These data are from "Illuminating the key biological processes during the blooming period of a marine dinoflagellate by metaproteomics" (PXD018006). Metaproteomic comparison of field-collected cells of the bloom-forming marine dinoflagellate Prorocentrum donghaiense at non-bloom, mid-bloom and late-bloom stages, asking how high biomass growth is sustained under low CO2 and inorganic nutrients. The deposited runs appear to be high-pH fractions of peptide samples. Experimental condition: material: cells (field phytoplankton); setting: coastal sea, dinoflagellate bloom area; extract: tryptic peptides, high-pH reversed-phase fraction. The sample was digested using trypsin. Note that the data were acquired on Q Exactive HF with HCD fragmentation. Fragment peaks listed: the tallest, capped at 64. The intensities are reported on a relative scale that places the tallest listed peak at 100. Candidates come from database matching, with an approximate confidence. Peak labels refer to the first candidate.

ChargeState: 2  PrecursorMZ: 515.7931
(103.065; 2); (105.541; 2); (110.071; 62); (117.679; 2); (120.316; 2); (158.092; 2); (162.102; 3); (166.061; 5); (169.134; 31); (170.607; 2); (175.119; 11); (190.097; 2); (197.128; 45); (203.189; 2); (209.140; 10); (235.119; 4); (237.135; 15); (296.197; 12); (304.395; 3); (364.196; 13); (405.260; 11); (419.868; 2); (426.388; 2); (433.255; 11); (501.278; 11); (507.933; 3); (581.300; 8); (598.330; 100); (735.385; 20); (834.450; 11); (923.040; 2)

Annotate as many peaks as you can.
y1 175.12, y4 501.28, y5 598.33, y6 735.39, y7 834.45, b2 197.13, b3 296.20, b4 433.26, y1-17 158.09, y5-17 581.30, a2 169.13, a4 405.26, VH-28 internal 209.14, HP internal 235.12, VH internal 237.14, imm. H 110.07

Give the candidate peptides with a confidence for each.
PVVHPPTQR - 99%

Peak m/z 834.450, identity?
You are looking at y7 at m/z 834.450, which corresponds to the last 7 residues (VHPPTQR), charge 1+.

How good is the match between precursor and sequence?
The computed m/z is 515.7933; the error is therefore -0.3 ppm.

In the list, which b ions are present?
b2, b3 and b4.